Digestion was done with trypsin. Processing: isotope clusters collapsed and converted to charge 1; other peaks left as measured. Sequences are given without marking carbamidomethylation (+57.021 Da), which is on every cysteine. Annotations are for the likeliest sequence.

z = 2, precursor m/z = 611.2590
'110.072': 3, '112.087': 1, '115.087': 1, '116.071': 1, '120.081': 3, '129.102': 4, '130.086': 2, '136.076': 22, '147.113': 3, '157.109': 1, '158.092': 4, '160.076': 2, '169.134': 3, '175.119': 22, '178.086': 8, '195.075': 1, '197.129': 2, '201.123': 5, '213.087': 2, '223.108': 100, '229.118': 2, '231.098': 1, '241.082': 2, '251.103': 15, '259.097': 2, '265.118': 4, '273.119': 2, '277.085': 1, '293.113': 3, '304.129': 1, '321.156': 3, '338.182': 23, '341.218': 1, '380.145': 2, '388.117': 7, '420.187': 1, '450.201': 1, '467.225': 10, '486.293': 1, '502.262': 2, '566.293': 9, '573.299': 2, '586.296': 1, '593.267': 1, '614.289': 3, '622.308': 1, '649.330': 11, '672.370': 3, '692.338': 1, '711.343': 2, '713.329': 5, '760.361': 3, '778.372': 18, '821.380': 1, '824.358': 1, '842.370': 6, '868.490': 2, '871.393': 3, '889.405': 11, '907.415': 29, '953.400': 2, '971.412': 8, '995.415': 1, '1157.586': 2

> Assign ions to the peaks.
y1 +R = 175.119; y2 +Y = 338.182; y3 +E = 467.225; y4 +V = 566.293; y5 +M[+15.9949] = 713.329; y6 +E = 842.370; y7 +E = 971.412; b2 +SY = 251.103; b3 +E = 380.145; y1-H2O = 157.109; y1-NH3 = 158.092; y2-NH3 = 321.156; y3-NH3 = 450.201; y5-CH4SO = 649.330; y6-CH4SO = 778.372; y6-H2O = 824.358; y7-CH4SO = 907.415; y7-H2O = 953.400; a2 = 223.108; VE-CO internal = 201.123; VE internal = 229.118; YE-CO internal = 265.118; EM[+15.9949] internal = 277.085; YE internal = 293.113; imm. R-NH3 = 112.087; imm. Y = 136.076

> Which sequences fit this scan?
{"SYEEM[+15.9949]VEYR": 0.99}

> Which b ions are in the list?
b2 and b3.

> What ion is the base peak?
That peak, m/z 223.108, is a2: the first 2 residues (SY), charge 1+, minus CO.

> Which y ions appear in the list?
y1, y2, y3, y4, y5, y6 and y7.